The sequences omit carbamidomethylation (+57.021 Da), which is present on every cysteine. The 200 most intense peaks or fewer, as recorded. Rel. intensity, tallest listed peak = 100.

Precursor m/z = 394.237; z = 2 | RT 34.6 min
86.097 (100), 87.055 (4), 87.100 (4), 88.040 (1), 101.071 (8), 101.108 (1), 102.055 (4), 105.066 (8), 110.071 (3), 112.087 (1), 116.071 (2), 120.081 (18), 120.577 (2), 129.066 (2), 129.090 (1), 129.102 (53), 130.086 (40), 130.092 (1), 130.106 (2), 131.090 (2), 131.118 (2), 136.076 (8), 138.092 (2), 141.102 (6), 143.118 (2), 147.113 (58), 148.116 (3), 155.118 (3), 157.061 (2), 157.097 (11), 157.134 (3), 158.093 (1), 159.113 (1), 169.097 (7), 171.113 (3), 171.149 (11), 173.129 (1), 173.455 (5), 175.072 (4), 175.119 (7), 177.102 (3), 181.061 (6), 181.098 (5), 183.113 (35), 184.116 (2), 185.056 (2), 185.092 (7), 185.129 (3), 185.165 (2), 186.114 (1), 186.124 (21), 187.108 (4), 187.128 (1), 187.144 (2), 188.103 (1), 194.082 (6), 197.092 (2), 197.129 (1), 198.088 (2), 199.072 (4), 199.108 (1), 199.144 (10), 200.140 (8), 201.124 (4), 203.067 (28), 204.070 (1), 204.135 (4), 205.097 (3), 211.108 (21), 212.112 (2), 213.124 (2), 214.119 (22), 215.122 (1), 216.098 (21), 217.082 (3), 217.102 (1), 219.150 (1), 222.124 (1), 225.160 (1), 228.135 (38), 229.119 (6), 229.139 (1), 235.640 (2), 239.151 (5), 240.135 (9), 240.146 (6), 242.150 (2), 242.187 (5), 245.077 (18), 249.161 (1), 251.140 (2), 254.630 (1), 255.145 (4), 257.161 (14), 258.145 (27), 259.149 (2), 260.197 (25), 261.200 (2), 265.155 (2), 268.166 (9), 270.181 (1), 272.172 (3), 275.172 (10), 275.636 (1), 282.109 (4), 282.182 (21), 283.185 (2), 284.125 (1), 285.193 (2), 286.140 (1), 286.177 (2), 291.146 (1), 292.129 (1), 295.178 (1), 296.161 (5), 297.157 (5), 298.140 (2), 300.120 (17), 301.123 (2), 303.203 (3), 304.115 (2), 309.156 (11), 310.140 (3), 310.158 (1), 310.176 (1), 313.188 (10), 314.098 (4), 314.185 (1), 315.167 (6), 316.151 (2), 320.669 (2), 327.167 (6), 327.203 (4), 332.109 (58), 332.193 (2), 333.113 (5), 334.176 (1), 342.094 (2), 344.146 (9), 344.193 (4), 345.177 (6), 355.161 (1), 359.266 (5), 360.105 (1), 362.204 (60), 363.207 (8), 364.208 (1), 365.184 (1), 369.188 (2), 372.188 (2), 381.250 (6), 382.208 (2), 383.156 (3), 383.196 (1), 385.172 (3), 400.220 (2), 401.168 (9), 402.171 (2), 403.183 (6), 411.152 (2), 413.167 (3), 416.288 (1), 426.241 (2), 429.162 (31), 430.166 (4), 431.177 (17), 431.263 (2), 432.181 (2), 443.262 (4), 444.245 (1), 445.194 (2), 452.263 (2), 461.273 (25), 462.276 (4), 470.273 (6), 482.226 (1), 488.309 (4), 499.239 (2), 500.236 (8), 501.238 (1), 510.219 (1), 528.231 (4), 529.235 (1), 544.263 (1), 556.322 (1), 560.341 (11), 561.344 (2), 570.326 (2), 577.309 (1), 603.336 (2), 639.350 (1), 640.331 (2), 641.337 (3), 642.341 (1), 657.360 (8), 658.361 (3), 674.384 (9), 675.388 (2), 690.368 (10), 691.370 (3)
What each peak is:
- 86.097: Imm-L/I
- 87.055: Imm-N
- 87.100: Imm-L/I 13C
- 101.071: Imm-Q
- 101.108: Imm-K
- 129.102: y(1)-H2O
- 130.086: y(1)-NH3
- 130.106: y(1)-H2O 13C
- 131.090: y(1)-NH3 13C
- 147.113: y(1)
- 148.116: y(1) 13C
- 200.140: a(2)
- 211.108: b(2)-NH3
- 212.112: b(2)-NH3 13C
- 228.135: b(2)
- 229.139: b(2) 13C
- 257.161: y(2)-H2O
- 258.145: y(2)-NH3
- 259.149: y(2)-NH3 13C
- 268.166: internal-VVS-H2O
- 275.172: y(2)
- 286.177: internal-VVS
- 297.157: internal-VSQ-H2O
- 310.176: b(3)-NH3
- 313.188: internal-NVV
- 315.167: internal-VSQ
- 327.203: b(3)
- 344.193: y(3)-H2O
- 345.177: y(3)-NH3
- 362.204: y(3)
- 363.207: y(3) 13C
- 364.208: y(3) 13C2
- 400.220: internal-NVVS
- 443.262: y(4)-H2O
- 444.245: y(4)-NH3
- 461.273: y(4)
- 462.276: y(4) 13C
- 560.341: y(5)
- 561.344: y(5) 13C
- 657.360: y(6)-NH3
- 658.361: y(6)-NH3 13C
- 674.384: y(6)
- 675.388: y(6) 13C
Candidate peptides: {"LNVVSQK": "99%"}
Chemical formula: C34H62N10O11
Backbone bonds with an ion: 6 of 6
Species: Fusobacterium nucleatum
Precursor neutral mass: 786.459 Da

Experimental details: Sample origin: Fusobacterium nucleatum subsp. nucleatum ATCC 23726. The sample: strain: ATCC 23726; material: cells; genome: NZ_CP028109.1. Peptides were produced with trypsin as the protease. Setup: Orbitrap Fusion, HCD.